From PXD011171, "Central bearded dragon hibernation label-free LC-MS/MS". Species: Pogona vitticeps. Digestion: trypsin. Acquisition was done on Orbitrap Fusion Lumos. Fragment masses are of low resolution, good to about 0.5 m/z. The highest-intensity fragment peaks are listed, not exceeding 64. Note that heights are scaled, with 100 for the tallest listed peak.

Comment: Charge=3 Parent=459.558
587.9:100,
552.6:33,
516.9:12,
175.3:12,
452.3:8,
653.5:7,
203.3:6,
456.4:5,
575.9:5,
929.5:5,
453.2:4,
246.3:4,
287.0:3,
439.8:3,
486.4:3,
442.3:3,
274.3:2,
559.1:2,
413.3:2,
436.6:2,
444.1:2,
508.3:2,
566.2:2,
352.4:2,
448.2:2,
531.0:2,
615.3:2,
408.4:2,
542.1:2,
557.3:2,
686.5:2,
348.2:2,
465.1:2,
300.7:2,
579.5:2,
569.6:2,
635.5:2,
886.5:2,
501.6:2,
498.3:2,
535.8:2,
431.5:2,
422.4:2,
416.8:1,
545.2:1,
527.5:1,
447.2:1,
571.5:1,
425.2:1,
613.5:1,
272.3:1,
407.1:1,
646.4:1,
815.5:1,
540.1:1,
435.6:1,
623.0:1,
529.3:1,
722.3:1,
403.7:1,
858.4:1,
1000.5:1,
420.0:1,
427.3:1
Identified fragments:
| m/z | ion |
|---|---|
| 175.3 | y1 +R |
| 352.4 | y6²⁺ |
| 452.3 | y8²⁺ +AE |
| 516.9 | y9²⁺ +E |
| 552.6 | y10²⁺ +A |
| 587.9 | y11²⁺ +A |
| 653.5 | y12²⁺ +M |
| 203.3 | b2 +AM |
| 274.3 | b3 +A |
| 456.4 | b5-H2O |
Leading candidate: AMAAEAEATREAR
Chance of being right: 0.99
Modified residues: none
Bond coverage: 7 of 12
Protein match: Stomatin (LOC110082937, A0A6J0U7B5)
Residues: 204-216
Protein's organism: Pogona vitticeps
Residues the ladder does not order: A6-E7, A8-A12